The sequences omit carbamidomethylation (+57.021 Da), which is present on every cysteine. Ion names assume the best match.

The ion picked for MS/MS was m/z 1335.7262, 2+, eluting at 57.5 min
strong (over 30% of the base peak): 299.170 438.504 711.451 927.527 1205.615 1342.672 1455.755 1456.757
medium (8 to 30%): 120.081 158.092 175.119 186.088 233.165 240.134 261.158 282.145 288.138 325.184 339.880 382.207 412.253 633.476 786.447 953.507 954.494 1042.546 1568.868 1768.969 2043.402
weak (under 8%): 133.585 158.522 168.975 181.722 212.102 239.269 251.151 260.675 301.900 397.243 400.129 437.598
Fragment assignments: y1 +R at 175.12, y6 at 711.45, y8 +SE at 927.53, y9 +D at 1042.55, y10 +Y at 1205.62, y11 +H at 1342.67, y12 +I at 1455.76, y15 +SLI at 1768.97, b2 +NA at 186.09, b3 +I at 299.17, b4 +L at 412.25, b3-17 at 282.15, a2 at 158.09, internal PN at 212.10, internal LF-28 at 233.17, internal IH at 251.15, internal LF at 261.16, internal PNL at 325.18, imm(F) at 120.08, y12 isotope at 1456.76
Proposed sequence: NAILFETISLIIHYDSEPNLLVR (0.99)
Modified residues: none
Calculated mass: 2669.4429 Da
Organism: Homo sapiens
Precursor neutral mass: 2669.438 Da

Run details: Material from Homo sapiens was analysed. Enzymatic digestion was performed using trypsin. Ions fragmented via HCD.